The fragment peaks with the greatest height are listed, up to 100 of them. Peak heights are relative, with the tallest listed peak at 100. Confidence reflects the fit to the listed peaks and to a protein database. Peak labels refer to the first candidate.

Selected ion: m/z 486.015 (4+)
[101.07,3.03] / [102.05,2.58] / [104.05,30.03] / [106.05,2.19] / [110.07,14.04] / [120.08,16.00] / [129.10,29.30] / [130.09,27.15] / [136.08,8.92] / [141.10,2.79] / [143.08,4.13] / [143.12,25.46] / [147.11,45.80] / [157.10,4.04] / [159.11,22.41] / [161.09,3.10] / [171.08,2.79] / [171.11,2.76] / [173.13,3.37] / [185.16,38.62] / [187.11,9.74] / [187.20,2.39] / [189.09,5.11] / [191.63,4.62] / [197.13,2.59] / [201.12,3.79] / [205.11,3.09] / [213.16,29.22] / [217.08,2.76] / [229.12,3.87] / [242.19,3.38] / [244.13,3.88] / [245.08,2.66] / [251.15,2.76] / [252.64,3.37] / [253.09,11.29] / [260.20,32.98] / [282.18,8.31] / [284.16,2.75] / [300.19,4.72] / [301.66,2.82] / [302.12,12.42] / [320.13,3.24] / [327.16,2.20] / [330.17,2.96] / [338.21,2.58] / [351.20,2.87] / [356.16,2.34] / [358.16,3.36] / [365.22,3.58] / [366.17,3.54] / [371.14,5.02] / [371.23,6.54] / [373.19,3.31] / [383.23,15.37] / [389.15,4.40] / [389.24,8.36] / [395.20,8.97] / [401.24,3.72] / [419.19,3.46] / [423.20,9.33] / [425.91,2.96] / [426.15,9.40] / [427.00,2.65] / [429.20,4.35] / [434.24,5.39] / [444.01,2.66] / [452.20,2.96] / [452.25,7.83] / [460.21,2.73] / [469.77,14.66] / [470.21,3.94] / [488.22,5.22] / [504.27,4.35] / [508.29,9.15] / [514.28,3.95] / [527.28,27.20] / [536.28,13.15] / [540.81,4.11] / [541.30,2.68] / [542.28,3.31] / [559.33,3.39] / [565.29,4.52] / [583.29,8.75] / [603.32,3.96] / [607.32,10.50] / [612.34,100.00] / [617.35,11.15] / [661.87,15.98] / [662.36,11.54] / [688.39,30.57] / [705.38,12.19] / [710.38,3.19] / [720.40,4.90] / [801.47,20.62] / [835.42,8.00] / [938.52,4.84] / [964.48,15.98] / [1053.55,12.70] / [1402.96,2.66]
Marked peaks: y11^2 (612.34), y1 (147.11), a2 (185.16), y2 (260.20), y6 (688.39), Imm-M (104.05), y1-18 (129.10), b2 (213.16), y9^2 (527.28), y1-17 (130.09), internal GI-28 (143.12), internal SV-28 (159.11), y7 (801.47), y12^2 (661.87), b4-18 (383.23), y8^2 (469.77), Imm-H (110.07), y9 (1053.55), internal STM-18 (302.12), y13^2 (705.38), internal DH (253.09), y5 (617.35), internal SV (187.11), internal GIDH (423.20), y3 (389.24), b3-18 (282.18), y3-18 (371.23), internal ST (189.09), y8 (938.52), b3 (300.19), internal ALDE (429.20), y4 (504.27), internal VG (157.10), y11-18^2 (603.32), y14^3 (514.28), y4-17^2 (244.13), internal ID (229.12), internal IS (201.12), b4 (401.24), internal IDH (366.17), y2-18 (242.19), internal IS-28 (173.13), internal LDE (358.16), internal STM (320.13), b14-18^2 (710.38), internal ST-28 (161.09), internal ST-18 (171.08), internal GI (171.11), internal HL (251.15), internal DE-28 (217.08), internal DE (245.08), Imm-E (102.05)
Top candidate: VISTMSVGIDHLALDEIK, probability 99%
PTMs: none; Elemental formula: C85H145N21O28S; Monoisotopic mass: 1940.0289 Da; Precursor neutral mass: 1940.031 Da; Residues whose order the peaks leave open: V1-I2, G8-I9

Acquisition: Sample: Homo sapiens. Conditions of this sample: material: colorectal tissue, microdissected cells (FFPE); clinical group: adenoma. The proteins underwent trypsin digestion. Precursor fragmentation: HCD.